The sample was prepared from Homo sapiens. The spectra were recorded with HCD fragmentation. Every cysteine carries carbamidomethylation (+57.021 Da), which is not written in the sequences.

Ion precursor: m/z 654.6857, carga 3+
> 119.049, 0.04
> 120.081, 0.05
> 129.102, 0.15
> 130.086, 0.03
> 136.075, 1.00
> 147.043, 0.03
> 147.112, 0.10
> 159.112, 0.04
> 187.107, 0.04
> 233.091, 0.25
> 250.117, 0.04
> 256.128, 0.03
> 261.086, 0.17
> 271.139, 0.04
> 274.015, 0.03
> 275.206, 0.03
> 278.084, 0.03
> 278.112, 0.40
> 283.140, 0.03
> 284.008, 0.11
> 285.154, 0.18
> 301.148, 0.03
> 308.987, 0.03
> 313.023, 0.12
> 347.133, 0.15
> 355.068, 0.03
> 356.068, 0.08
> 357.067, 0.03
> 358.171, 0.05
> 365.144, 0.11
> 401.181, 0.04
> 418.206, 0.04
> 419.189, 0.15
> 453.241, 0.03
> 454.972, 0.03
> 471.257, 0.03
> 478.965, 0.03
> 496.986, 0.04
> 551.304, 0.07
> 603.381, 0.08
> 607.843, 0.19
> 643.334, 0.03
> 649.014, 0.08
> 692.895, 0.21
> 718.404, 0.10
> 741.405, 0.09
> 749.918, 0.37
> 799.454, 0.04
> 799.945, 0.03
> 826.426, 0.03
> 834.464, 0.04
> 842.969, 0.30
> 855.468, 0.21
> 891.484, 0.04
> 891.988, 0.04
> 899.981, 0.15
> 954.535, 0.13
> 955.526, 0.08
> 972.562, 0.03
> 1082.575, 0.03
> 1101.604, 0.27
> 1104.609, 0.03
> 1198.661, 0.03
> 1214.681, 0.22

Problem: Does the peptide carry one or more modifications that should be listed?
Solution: Nope.

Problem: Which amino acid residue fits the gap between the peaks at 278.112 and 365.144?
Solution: Delta = 87.032; match: serine (S) (residue mass 87.032).

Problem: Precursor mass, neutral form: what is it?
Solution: Multiplying (m/z − 1.00728) by 3 gives a neutral mass of 1961.035 Da.

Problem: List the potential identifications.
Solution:
#1 YNSVNGIIFVHDLTNKK (firm)

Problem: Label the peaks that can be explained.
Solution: imm. F 120.081 | y1-H2O+ 129.102 | y1-NH3+ 130.086 | imm. Y 136.075 | y1+ 147.112 | internal SV-CO 159.112 | internal SV 187.107 | a2+ 250.117 | b2-NH3+ 261.086 | internal VNG 271.139 | y2+ 275.206 | b2+ 278.112 | internal NSV-H2O 283.140 | internal NGI 285.154 | internal NSV 301.148 | b3-H2O+ 347.133 | internal SVNG 358.171 | b3+ 365.144 | y9++ 551.304 | y5+ 603.381 | y10++ 607.843 | precursor-NH3+++ 649.014 | y12++ 692.895 | y6+ 718.404 | y13-NH3++ 741.405 | y13++ 749.918 | y14++ 799.454 | y15-NH3++ 834.464 | y15++ 842.969 | y7+ 855.468 | y16-NH3++ 891.484 | y16-NH3++ M+1 891.988 | y16++ 899.981 | y8+ 954.535 | y9+ 1101.604 | y10+ 1214.681